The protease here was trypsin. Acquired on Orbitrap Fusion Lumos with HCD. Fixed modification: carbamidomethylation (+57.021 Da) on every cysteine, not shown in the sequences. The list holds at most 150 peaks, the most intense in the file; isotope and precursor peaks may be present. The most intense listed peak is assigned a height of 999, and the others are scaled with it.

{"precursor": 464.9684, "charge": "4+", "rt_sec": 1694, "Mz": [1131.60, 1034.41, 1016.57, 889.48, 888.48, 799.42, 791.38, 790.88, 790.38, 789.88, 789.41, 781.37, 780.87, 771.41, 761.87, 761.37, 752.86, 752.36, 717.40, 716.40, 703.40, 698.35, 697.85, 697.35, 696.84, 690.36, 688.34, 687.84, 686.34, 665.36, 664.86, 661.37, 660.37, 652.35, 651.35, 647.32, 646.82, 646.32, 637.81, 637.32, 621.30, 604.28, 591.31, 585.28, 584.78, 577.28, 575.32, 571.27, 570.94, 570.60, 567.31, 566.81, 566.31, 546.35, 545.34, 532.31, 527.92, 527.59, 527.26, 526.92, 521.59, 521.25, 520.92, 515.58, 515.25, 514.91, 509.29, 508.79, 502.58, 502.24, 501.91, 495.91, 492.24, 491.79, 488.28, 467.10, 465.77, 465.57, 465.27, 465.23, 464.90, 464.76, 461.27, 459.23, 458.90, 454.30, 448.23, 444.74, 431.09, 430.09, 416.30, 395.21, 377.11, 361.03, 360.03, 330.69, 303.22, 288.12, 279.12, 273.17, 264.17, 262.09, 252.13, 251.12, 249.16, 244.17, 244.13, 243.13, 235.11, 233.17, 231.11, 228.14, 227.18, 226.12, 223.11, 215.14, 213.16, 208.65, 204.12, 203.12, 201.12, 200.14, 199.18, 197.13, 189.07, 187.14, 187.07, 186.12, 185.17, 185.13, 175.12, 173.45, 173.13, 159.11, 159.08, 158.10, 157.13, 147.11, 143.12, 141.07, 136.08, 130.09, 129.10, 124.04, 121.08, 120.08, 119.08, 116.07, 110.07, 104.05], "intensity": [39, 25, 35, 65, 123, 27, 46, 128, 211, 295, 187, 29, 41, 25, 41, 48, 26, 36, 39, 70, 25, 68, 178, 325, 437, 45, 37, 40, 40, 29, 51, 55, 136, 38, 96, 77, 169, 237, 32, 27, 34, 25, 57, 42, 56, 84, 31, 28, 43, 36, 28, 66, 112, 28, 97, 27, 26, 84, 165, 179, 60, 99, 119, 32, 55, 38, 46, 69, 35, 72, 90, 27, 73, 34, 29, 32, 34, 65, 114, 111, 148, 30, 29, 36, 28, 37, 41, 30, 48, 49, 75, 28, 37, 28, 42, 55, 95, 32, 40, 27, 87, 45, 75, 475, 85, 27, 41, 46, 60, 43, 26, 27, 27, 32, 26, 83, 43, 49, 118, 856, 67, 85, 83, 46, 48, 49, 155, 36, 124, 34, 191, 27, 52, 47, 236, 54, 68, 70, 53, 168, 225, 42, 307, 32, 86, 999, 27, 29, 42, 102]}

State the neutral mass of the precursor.
1855.844 Da = 4 × (m/z − 1.00728).

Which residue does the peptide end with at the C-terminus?
Arginine, R.

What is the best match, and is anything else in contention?
FMGETCDKVEDEIKR
ID confidence: confident, 99%

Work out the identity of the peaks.
104.05 is imm(M); 120.08 is imm(F); 121.08 is imm(F) 13C; 159.08 is internal GE-CO; 175.12 is y1; 187.07 is internal GE; 189.07 is internal MG; 200.14 is y3-NH3++; 208.65 is y3++; 215.14 is internal EI-CO; 243.13 is internal EI; 244.13 is internal DK; 251.12 is a2; 252.13 is a2 13C; 262.09 is internal TC; 264.17 is y4-H2O++; 273.17 is y4++; 279.12 is b2; 288.12 is internal GET; 303.22 is y2; 330.69 is y5++; 377.11 is internal TCD; 395.21 is y6++; 416.30 is y3; 444.74 is y7++; 508.79 is y8++; 509.29 is y8++ 13C; 526.92 is y13+++; 527.26 is y13+++ 13C; 527.59 is y13+++ 13C2; 527.92 is y13+++ 13C3; 545.34 is y4; 546.35 is y4 13C; 566.31 is y9++; 566.81 is y9++ 13C; 567.31 is y9++ 13C2; 570.60 is y14+++; 570.94 is y14+++ 13C; 571.27 is y14+++ 13C2; 637.32 is y10-H2O++; 637.81 is y10-NH3++; 646.32 is y10++; 646.82 is y10++ 13C; 647.32 is y10++ 13C2; 660.37 is y5; 661.37 is y5 13C; 687.84 is y11-H2O++; 688.34 is y11-H2O++ 13C; 696.84 is y11++; 697.35 is y11++ 13C; 697.85 is y11++ 13C2; 698.35 is y11++ 13C3; 752.36 is y12-H2O++; 752.86 is y12-H2O++ 13C; 761.37 is y12++; 761.87 is y12++ 13C; 771.41 is y6-H2O; 780.87 is y13-H2O++; 781.37 is y13-H2O++ 13C; 789.41 is y6; 789.88 is y13++; 790.38 is y13++ 13C; 790.88 is y13++ 13C2; 791.38 is y13++ 13C3; 888.48 is y7; 889.48 is y7 13C; 1016.57 is y8; 1131.60 is y9

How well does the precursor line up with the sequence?
Expected m/z 464.9684; deviation 0.0 ppm.

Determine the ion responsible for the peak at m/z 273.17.
Peak m/z 273.17 -> y4++: the last 4 residues (EIKR), charge 2+.

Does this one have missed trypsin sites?
2 altogether: after K8 and K14.

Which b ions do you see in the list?
b2.